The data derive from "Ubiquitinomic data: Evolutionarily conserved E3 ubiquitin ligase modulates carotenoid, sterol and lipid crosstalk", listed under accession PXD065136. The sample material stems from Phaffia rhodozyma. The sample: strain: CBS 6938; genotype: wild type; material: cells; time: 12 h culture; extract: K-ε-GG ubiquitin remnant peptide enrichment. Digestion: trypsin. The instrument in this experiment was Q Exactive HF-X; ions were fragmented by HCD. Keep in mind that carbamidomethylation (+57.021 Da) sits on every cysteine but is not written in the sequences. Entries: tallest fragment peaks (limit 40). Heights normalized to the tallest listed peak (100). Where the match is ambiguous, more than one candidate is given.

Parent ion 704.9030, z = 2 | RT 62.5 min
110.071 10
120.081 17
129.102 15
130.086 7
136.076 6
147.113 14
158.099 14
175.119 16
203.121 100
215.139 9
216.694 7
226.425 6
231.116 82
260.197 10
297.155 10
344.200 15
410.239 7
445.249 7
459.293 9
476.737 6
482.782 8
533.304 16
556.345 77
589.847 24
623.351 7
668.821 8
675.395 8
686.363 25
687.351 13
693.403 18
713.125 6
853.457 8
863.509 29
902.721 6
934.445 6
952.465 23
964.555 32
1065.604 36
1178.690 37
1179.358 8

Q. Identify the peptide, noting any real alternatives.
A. MVLTTGLHPAQLK
Certainty: 99%

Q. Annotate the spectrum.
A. [(147.113, "y1 +K"), (260.197, "y2 +L"), (459.293, "y4 +AQ"), (556.345, "y5 +P"), (693.403, "y6 +H"), (863.509, "y8 +GL"), (964.555, "y9 +T"), (482.782, "y9 2+"), (1065.604, "y10 +T"), (533.304, "y10 2+"), (1178.690, "y11 +L"), (589.847, "y11 2+"), (231.116, "b2 +MV"), (344.200, "b3 +L"), (445.249, "b4 +T"), (853.457, "b8"), (129.102, "y1-H2O"), (130.086, "y1-NH3"), (203.121, "a2"), (215.139, "int(LT)"), (297.155, "int(PAQ)"), (410.239, "int(PAQL)"), (110.071, "imm. H")]

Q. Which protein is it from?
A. Pyrroline-5-carboxylate reductase (A0A0F7STQ9), residues 229 to 241.